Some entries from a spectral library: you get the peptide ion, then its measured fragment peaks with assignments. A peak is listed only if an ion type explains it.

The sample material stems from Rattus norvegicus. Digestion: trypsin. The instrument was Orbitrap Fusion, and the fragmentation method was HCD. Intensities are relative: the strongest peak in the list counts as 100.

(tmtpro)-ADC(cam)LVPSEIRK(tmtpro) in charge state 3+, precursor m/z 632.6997
305.21 87 tag ion
348.26 43 a1+
376.25 27 b1+
451.32 43 y1+
491.28 50 b2+
651.31 46 b3+
720.51 23 y3+
736.40 20 a4+
764.39 47 b4+
863.46 37 b5+
1016.61 22 y6-NH3+
1033.63 100 y6+
How sure: almost certain